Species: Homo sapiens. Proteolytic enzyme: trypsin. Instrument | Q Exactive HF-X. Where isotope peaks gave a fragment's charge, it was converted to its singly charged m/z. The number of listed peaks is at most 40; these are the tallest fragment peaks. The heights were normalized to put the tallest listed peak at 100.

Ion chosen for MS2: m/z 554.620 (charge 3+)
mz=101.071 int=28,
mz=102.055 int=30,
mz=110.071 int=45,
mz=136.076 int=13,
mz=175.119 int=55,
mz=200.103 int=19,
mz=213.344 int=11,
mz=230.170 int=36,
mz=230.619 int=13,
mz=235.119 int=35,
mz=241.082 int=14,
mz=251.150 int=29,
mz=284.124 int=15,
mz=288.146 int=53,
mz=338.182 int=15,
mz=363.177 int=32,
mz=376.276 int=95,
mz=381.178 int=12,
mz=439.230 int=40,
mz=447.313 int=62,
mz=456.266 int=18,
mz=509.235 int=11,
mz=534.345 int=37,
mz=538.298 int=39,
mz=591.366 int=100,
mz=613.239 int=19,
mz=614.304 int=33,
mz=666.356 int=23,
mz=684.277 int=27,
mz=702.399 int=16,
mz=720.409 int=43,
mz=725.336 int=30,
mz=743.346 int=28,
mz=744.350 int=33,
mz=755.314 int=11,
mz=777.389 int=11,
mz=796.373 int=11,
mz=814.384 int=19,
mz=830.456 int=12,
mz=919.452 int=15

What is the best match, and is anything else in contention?
1) HPAGPPGEAQEGSAK(tmt) [high]

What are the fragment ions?
101.071 -> imm Q, 102.055 -> imm E, 110.071 -> imm H, 200.103 -> internal-AQ, 230.170 -> cleaved tag, 230.619 -> b5 2+, 235.119 -> b2, 284.124 -> internal-PGE, 288.146 -> b3-H2O, 363.177 -> b4, 376.276 -> y1, 381.178 -> internal-PPGE, 447.313 -> y2, 534.345 -> y3, 591.366 -> y4, 614.304 -> b7, 702.399 -> y5-H2O, 720.409 -> y5, 725.336 -> b8-H2O, 743.346 -> b8, 796.373 -> b9-H2O, 814.384 -> b9, 830.456 -> y6-H2O

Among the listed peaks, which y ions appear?
y1, y2, y3, y4 and y5.

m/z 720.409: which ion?
m/z 720.409 is assigned as y5, that is, the last 5 residues (EGSAK), charge 1+.